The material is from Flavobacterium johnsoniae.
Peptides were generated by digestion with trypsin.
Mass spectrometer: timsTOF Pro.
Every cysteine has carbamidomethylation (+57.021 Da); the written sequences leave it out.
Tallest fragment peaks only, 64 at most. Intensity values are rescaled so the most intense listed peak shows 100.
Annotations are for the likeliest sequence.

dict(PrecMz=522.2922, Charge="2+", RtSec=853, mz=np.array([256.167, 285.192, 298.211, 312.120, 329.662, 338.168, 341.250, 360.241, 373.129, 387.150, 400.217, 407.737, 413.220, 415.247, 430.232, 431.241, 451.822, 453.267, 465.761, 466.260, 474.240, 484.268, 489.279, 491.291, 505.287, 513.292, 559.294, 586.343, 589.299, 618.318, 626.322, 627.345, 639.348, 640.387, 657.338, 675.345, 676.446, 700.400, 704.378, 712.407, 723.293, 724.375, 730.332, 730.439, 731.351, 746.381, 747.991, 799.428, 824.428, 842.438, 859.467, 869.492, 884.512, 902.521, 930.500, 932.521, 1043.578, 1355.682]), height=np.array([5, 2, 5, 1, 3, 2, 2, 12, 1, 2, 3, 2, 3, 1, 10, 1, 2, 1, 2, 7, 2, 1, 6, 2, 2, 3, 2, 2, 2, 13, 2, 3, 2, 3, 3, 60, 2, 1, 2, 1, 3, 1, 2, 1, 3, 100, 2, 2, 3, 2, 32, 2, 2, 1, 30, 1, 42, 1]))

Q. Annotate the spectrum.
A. [(256.167, "ALA internal"), (298.211, "b3"), (329.662, "y6-NH3²⁺"), (338.168, "y6²⁺"), (360.241, "y3"), (387.150, "AGEE internal"), (430.232, "y8²⁺"), (465.761, "y9²⁺"), (489.279, "y4"), (513.292, "precursor-H2O²⁺"), (618.318, "y5"), (657.338, "y6-H2O"), (675.345, "y6"), (746.381, "y7"), (842.438, "y8-NH3"), (859.467, "y8"), (930.500, "y9")]

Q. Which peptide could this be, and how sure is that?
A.
  IALAGEEGKR: 0.99

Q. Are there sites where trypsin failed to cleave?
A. It contains 1, located after K9.

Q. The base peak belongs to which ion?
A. m/z 746.381 = y7; the last 7 residues (AGEEGKR), charge 1+.